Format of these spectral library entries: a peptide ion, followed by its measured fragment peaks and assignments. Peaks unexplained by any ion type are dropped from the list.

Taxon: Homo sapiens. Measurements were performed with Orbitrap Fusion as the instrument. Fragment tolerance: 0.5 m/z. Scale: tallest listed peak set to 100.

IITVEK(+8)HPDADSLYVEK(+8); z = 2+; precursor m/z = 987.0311
```text
199.19 46 [a2]
227.15 37 [b2]
266.14 45 [y2-H2O]
284.19 43 [y2]
310.14 21 [b3-H2O]
328.17 31 [b3]
383.21 27 [y3]
409.30 18 [b4-H2O]
546.28 30 [y4]
556.33 23 [b5]
746.42 21 [y6]
811.52 80 [b7-H2O]
812.53 41 [b7-H2O isotope]
932.48 19 [y8]
978.10 32 [prec-H2O²⁺]
1144.56 100 [y10]
1145.57 66 [y10 isotope]
1281.64 39 [y11]
1282.62 35 [y11 isotope]
1590.72 17 [b14]
```
Posterior probability: 0.99

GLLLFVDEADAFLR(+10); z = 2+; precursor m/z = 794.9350
```text
143.08 16 [a2]
171.07 27 [b2]
185.08 23 [y1]
256.07 6 [a3]
280.21 5 [y2-H2O]
284.12 90 [b3]
298.17 5 [y2]
369.27 10 [a4]
397.27 11 [b4]
445.32 10 [y3]
499.40 6 [y4-NH3]
516.30 47 [y4]
517.32 10 [y4 isotope]
544.39 5 [b5]
631.42 13 [y5]
702.40 20 [y6]
703.40 6 [y6 isotope]
813.39 6 [y7-H2O]
831.42 39 [y7]
832.40 13 [y7 isotope]
946.49 75 [y8]
947.43 33 [y8 isotope]
1028.59 5 [y9-NH3]
1045.57 81 [y9]
1046.55 43 [y9 isotope]
1192.58 100 [y10]
1193.57 53 [y10 isotope]
1305.69 32 [y11]
1306.60 20 [y11 isotope]
```
Posterior probability: 0.99

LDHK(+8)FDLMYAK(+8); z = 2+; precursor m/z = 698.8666
```text
136.04 79 [immonium Y]
137.07 100 [y1-H2O]
155.14 42 [y1]
201.08 14 [a2]
226.13 34 [y2]
366.11 20 [b3]
389.11 26 [y3]
584.88 54 [y9²⁺]
633.36 24 [y5]
642.26 20 [y10²⁺]
748.32 20 [y6]
877.41 20 [b7]
895.36 35 [y7]
896.34 17 [y7 isotope]
1031.46 32 [y8]
```
Posterior probability: 0.99

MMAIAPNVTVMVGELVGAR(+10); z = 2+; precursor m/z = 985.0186
```text
185.13 9 [y1]
235.14 12 [a2]
256.17 6 [y2]
263.05 25 [b2]
313.18 5 [y3]
316.17 10 [b3-H2O]
334.12 48 [b3]
394.25 5 [y4-H2O]
412.18 5 [y4]
419.23 9 [a4]
447.20 6 [b4]
525.36 7 [y5]
711.38 14 [y7]
726.54 3 [y14²⁺]
810.50 9 [y8]
941.48 21 [y9]
942.47 11 [y9 isotope]
1040.56 14 [y10]
1041.55 9 [y10 isotope]
1141.59 30 [y11]
1142.59 19 [y11 isotope]
1240.65 9 [y12]
1354.65 6 [y13]
1355.69 5 [y13 isotope]
1433.68 3 [y14-H2O]
1434.69 3 [y14-NH3]
1451.77 100 [y14]
1452.73 87 [y14 isotope]
1522.76 26 [y15]
1523.73 23 [y15 isotope]
1635.76 3 [y16]
1636.77 3 [y16 isotope]
```
Posterior probability: 0.99